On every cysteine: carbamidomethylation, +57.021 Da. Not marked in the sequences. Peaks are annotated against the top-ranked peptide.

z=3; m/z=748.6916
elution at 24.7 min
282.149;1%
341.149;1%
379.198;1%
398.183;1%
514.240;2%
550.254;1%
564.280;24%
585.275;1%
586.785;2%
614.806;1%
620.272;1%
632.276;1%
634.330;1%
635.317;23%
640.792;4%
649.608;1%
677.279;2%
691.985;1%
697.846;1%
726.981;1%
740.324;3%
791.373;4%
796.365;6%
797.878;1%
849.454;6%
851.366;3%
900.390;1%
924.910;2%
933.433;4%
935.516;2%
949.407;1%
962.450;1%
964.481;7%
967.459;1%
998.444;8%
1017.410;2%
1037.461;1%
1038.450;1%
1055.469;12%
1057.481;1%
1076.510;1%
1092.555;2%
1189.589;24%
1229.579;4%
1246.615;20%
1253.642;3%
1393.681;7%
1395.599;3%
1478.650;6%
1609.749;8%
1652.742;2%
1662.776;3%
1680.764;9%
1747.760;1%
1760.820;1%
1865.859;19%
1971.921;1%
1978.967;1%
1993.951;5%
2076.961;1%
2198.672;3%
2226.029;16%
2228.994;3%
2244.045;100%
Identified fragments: int PQD (341.149); b3 (379.198); y4 (564.280); y10-NH3(2+) (586.785); y11-H2O(2+) (614.806); b12-NH3(2+) (632.276); y5 (635.317); b12(2+) (640.792); b14-NH3(2+) (740.324); b15-H2O(2+) (796.365); y7 (849.454); b8 (851.366); y17-NH3(2+) (924.910); y17(2+) (933.433); b18-NH3(2+) (962.450); y8 (964.481); b9 (998.444); b10-H2O (1037.461); b10-NH3 (1038.450); b10 (1055.469); y10 (1189.589); y11-NH3 (1229.579); y11 (1246.615); y12 (1393.681); b13 (1395.599); b14-H2O (1478.650); b15 (1609.749); b16-H2O (1662.776); b16 (1680.764); b17-NH3 (1760.820); y17 (1865.859); y18 (1993.951); precursor (2244.045)
Putative peptide: SYKPGSCAFGPQDTLAPYQ(+0.98)R
Confidence: strong, 85%
Mods: deamidation on Q19 | Formula: C99H146N26O32S | Calculated mass: 2243.0317 Da | Bond coverage: 9 of 19 | Source protein: PLANT CADMIUM RESISTANCE 3 protein (AM587_10014903, W2JK00) | Protein's organism: Phytophthora nicotianae | Order not fixed by the main ion series: S1-Y2, P4-A8, P11-Q12, T14-L15, P17-R20

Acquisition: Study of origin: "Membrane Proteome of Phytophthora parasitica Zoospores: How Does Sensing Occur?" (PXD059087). The sample was taken from Phytophthora nicotianae. The digestion used trypsin. The mass spectrometer was timsTOF Pro.